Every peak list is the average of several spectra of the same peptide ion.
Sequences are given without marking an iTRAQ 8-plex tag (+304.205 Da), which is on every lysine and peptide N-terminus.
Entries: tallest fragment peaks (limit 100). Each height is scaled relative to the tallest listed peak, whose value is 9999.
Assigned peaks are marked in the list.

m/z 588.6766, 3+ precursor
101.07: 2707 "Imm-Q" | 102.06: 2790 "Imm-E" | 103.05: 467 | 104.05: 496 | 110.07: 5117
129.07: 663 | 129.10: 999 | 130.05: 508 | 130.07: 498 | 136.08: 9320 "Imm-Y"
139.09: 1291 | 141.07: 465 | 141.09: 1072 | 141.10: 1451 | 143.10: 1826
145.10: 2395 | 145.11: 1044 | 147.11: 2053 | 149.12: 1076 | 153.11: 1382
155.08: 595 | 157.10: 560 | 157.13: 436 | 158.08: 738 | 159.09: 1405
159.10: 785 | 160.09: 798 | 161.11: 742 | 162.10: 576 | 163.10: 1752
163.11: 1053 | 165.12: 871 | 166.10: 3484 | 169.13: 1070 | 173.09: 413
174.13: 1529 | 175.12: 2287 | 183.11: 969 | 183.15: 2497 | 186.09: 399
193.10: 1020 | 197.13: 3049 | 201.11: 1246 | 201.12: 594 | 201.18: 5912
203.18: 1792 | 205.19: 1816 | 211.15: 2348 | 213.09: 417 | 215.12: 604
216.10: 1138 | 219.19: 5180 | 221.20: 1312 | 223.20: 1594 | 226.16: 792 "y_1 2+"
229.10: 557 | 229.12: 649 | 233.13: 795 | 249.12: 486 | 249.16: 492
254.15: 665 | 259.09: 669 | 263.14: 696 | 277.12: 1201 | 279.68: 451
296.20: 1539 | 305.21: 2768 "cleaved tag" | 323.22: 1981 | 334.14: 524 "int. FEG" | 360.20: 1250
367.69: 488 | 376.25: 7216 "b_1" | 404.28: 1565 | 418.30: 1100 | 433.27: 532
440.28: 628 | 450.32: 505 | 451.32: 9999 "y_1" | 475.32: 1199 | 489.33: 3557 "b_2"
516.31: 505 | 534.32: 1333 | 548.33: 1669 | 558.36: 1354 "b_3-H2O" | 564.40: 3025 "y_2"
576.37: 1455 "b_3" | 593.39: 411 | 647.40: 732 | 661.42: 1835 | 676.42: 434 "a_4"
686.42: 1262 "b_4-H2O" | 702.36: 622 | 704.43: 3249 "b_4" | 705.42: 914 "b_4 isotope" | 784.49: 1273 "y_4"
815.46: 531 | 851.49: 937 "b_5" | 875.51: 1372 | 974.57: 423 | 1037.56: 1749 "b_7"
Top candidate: AISQFEGYIK
Confidence in the match: 99%
Modifications: only the fixed ones | Chemical formula: C68[13C]14H130N18[15N]2O22 | From protein: Lon protease (lon, P0A9M0) | Position in protein: 134-143 | Protein's organism: Escherichia coli

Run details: The sample comes from Escherichia coli. Ion dissociation was performed by HCD.